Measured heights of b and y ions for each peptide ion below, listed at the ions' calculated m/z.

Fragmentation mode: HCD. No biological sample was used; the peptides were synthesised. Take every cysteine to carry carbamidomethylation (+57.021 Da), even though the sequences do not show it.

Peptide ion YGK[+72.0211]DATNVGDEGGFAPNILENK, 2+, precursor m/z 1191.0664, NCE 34
147.11 Th, 128 [y1]
261.16 Th, 300 [y2]
390.20 Th, 195 [y3]
421.21 Th, 438 [b3]
503.28 Th, 407 [y4]
536.24 Th, 208 [b4]
616.37 Th, 145 [y5]
708.32 Th, 67 [b6]
822.36 Th, 56 [b7]
827.46 Th, 999 [y7]
898.50 Th, 297 [y8]
921.43 Th, 87 [b8]
1102.59 Th, 62 [y10]
1159.61 Th, 147 [y11]
1288.65 Th, 82 [y12]
1403.68 Th, 90 [y13]
1460.70 Th, 332 [y14]
1559.77 Th, 112 [y15]

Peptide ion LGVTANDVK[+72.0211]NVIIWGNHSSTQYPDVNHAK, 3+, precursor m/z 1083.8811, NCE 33
147.11 Th, 46 [y1]
171.11 Th, 163 [b2]
270.18 Th, 157 [b3]
355.21 Th, 233 [y3]
371.23 Th, 124 [b4]
469.25 Th, 143 [y4]
568.32 Th, 218 [y5]
671.34 Th, 57 [b7]
742.35 Th, 88 [y13^2+]
780.40 Th, 587 [y7]
827.88 Th, 96 [y15^2+]
920.92 Th, 233 [y16^2+]
943.46 Th, 213 [y8]
977.46 Th, 142 [y17^2+]
1034.01 Th, 134 [y18^2+]
1084.56 Th, 999 [b10]
1140.56 Th, 182 [y20^2+]
1172.57 Th, 76 [y10]
1240.62 Th, 164 [y21^2+]
1259.60 Th, 116 [y11]
1290.15 Th, 58 [y22^2+]
1346.63 Th, 172 [y12]
1347.67 Th, 145 [y23^2+]
1404.69 Th, 49 [y24^2+]
1483.69 Th, 140 [y13]
1654.76 Th, 131 [y15]
1840.84 Th, 92 [y16]

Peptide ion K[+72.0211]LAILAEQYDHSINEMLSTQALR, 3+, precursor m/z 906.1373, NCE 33
175.12 Th, 472 [y1]
288.20 Th, 324 [y2]
314.21 Th, 759 [b2]
385.24 Th, 999 [b3]
498.33 Th, 186 [b4]
675.38 Th, 214 [y6]
788.46 Th, 127 [y7]
919.50 Th, 115 [y8]
1048.55 Th, 111 [y9]
1053.50 Th, 101 [y18^2+]
1110.04 Th, 355 [y19^2+]
1162.59 Th, 289 [y10]
1166.58 Th, 299 [y20^2+]
1202.10 Th, 215 [y21^2+]
1275.67 Th, 223 [y11]
1362.70 Th, 209 [y12]

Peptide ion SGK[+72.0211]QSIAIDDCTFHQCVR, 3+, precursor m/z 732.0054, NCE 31
145.06 Th, 53 [b2]
175.12 Th, 484 [y1]
237.12 Th, 33 [b4^2+]
274.19 Th, 15 [y2]
345.18 Th, 781 [b3]
473.24 Th, 86 [b4]
544.27 Th, 999 [b10^2+]
560.27 Th, 44 [b5]
611.76 Th, 13 [y9^2+]
669.27 Th, 53 [y10^2+]
673.35 Th, 61 [b6]
744.39 Th, 13 [b7]
846.40 Th, 11 [y6]
857.47 Th, 54 [b8]
947.45 Th, 188 [y7]
1222.51 Th, 31 [y9]
1337.54 Th, 69 [y10]

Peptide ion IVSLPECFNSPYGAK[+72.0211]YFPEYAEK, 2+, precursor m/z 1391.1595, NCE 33
147.11 Th, 60 [y1]
213.16 Th, 305 [b2]
276.16 Th, 52 [y2]
300.19 Th, 305 [b3]
347.19 Th, 158 [y3]
510.26 Th, 255 [y4]
639.30 Th, 46 [y5]
736.35 Th, 999 [y6]
883.42 Th, 358 [y7]
1046.48 Th, 176 [y8]
1246.60 Th, 160 [y9]
1317.64 Th, 52 [y10]
1374.66 Th, 112 [y11]
1537.72 Th, 24 [y12]
1634.77 Th, 229 [y13]
1721.81 Th, 29 [y14]
1835.85 Th, 28 [y15]

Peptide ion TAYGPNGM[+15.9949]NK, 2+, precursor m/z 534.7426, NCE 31
147.11 Th, 66 [y1]
173.09 Th, 850 [b2]
261.16 Th, 83 [y2]
336.16 Th, 81 [b3]
338.66 Th, 783 [y6^2+]
367.17 Th, 203 [y7^2+]
393.18 Th, 71 [b4]
408.19 Th, 55 [y3]
448.70 Th, 344 [y8^2+]
465.21 Th, 204 [y4]
484.22 Th, 7 [y9^2+]
579.26 Th, 116 [y5]
661.29 Th, 6 [b7]
676.31 Th, 543 [y6]
733.33 Th, 999 [y7]
808.33 Th, 1 [b8]
896.39 Th, 498 [y8]
922.37 Th, 1 [b9]
967.43 Th, 31 [y9]